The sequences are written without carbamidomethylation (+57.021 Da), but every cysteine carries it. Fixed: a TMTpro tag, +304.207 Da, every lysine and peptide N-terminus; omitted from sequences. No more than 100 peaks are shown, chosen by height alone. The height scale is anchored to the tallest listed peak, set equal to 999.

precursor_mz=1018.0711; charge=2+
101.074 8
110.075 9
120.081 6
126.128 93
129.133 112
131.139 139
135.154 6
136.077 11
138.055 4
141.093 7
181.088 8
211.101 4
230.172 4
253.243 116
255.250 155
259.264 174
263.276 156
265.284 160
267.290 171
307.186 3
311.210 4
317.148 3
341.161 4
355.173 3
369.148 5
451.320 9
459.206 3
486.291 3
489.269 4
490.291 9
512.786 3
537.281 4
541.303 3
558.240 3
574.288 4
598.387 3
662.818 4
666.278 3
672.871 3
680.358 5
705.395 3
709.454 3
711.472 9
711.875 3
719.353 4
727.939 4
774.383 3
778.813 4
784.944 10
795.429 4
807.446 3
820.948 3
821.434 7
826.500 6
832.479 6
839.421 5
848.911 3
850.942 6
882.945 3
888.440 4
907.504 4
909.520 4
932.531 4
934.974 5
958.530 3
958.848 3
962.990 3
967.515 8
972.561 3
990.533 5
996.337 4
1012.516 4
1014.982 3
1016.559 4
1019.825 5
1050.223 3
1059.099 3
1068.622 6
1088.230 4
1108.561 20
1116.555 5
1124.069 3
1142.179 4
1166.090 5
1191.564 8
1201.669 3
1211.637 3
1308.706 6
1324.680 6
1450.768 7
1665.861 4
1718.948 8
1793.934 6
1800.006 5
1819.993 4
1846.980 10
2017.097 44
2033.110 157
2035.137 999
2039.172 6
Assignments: {"451.320": "y(1)", "598.387": "y(2)", "711.472": "y(3)", "826.500": "y(4)", "1068.622": "y(6)", "967.515": "b(6)", "1324.680": "b(9)", "2035.137": "precursor", "120.081": "imm(F)", "136.077": "imm(Y)", "126.128": "reporter ion", "129.133": "reporter ion", "131.139": "reporter ion", "135.154": "reporter ion"}
Rank 1: SYQNAVLEDIFK
Confidence: weak, 60%
Not ruled out: something unlisted (weak, 40%)

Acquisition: Species: Cricetulus griseus. Conditions of this sample: run type: fraction series; strain: CHO-K1 GS; material: cells; extract: tryptic peptides, high pH reversed-phase fraction; fraction: fraction 3. Proteins were subjected to digestion with trypsin. What were the spectra measured on? timsTOF Pro.